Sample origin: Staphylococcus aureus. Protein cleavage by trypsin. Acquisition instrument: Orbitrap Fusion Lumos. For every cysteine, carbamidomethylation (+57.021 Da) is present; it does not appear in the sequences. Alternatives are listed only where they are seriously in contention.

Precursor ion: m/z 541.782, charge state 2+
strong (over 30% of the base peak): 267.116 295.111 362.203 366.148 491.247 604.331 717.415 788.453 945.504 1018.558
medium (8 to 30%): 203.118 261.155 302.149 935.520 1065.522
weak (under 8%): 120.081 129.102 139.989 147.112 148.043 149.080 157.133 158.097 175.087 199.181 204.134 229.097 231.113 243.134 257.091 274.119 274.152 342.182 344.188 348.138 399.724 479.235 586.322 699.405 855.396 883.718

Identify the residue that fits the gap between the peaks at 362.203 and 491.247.
With a residue mass of 129.043, glutamate (E) matches the gap of 129.044.

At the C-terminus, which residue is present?
Lysine, K.

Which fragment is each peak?
147.112 y1 +K | 204.134 y2 +G | 261.155 y3 +G | 362.203 y4 +T | 491.247 y5 +E | 604.331 y6 +I | 717.415 y7 +I | 788.453 y8 +A | 935.520 y9 +F | 295.111 b2 +M(+15.99)F | 366.148 b3 +A | 479.235 b4 +I | 129.102 y1-H2O | 586.322 y6-H2O | 699.405 y7-H2O | 231.113 b2-CH4SO | 302.149 b3-CH4SO | 348.138 b3-H2O | 267.116 a2 | 243.134 IE internal | 120.081 immonium F

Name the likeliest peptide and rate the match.
M(+15.99)FAIIETGGK 0.99

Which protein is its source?
Large ribosomal subunit protein bL21 (rplU, Q93EP0), residues 1 to 10.